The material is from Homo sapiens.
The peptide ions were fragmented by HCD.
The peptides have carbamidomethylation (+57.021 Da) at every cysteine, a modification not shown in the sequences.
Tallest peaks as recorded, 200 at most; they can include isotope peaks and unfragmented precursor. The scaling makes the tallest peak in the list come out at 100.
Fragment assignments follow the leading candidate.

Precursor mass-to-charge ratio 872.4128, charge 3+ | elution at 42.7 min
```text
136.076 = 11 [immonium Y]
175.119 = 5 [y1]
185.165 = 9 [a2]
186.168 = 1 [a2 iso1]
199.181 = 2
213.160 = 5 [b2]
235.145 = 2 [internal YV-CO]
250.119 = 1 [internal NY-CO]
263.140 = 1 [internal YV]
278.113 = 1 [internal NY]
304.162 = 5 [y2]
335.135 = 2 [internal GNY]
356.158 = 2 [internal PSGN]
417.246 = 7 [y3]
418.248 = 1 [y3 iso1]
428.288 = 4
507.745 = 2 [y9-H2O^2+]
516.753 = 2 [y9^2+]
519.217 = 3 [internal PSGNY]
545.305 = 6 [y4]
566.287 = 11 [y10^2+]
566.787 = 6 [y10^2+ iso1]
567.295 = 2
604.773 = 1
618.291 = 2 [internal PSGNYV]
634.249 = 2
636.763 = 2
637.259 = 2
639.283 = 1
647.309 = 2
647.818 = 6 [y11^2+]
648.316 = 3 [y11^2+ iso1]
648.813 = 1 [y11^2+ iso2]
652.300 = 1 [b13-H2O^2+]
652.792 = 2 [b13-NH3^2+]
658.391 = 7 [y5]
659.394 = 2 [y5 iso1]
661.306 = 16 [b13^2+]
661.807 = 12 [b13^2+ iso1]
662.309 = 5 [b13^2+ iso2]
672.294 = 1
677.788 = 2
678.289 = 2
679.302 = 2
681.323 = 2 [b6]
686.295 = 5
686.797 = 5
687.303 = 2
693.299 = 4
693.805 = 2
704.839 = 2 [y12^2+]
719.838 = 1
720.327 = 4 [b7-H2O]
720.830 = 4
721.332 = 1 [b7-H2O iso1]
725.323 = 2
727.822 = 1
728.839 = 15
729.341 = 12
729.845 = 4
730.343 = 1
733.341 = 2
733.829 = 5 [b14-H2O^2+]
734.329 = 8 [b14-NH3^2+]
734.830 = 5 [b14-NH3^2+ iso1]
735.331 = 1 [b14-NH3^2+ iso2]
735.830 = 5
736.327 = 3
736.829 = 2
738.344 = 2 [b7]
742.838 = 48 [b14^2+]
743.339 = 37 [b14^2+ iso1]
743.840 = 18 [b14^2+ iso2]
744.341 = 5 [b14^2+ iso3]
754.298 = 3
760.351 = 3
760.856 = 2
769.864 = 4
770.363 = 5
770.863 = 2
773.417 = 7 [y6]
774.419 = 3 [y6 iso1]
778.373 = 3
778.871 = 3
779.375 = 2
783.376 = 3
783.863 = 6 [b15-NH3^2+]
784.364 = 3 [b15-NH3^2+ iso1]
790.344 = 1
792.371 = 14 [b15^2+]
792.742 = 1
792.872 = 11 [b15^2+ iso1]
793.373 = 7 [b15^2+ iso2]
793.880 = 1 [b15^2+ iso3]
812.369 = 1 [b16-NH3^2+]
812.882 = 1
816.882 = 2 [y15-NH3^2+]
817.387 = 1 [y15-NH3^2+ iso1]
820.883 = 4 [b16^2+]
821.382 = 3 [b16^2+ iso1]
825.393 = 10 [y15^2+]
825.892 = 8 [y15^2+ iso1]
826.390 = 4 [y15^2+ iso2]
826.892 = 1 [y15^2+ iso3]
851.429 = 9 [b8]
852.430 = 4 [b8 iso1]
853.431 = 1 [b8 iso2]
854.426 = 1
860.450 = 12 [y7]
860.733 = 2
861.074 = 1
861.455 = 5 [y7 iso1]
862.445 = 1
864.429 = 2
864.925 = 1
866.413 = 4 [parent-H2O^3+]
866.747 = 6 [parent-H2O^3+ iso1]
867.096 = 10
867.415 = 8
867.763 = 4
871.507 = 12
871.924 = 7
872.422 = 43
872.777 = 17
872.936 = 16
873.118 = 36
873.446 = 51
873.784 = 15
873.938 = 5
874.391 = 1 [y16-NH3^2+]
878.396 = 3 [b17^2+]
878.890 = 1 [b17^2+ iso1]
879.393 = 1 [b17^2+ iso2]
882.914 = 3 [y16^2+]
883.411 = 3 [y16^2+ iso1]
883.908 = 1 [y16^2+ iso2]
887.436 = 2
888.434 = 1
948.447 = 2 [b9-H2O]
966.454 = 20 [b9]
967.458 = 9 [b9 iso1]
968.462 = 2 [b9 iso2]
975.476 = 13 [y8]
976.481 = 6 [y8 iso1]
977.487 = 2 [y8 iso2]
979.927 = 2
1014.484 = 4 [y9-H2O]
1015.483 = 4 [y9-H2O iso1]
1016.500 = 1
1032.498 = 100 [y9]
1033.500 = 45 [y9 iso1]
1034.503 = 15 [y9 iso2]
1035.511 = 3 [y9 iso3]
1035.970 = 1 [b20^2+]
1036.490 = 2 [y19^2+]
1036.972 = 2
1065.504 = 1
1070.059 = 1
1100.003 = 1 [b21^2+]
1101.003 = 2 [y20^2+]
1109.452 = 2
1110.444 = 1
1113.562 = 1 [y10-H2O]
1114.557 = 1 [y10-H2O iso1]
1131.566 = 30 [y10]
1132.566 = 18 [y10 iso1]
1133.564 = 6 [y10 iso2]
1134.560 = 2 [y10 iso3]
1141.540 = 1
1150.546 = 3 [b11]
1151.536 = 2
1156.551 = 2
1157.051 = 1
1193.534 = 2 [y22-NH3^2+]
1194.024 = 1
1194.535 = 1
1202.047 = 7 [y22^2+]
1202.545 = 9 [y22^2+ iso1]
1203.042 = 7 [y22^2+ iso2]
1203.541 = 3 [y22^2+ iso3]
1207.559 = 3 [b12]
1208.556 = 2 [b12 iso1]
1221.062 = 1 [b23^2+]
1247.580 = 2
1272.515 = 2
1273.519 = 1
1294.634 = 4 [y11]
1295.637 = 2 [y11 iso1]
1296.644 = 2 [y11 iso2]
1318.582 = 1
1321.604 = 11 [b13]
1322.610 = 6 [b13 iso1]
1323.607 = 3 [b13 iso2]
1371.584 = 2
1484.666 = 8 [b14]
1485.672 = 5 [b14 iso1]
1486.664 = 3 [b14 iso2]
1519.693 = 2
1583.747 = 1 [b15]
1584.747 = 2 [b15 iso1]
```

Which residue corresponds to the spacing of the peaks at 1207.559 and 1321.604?
Peak-to-peak difference 114.045; matches asparagine (N), residue mass 114.043.

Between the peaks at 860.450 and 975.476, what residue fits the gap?
Subtraction gives 115.026, which matches the residue mass of aspartate (D) (115.027).

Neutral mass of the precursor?
2614.217 Da, i.e. (m/z − 1.00728) × 3.

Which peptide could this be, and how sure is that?
  VISDEHGIDPSGNYVGDSDLQLER | 99%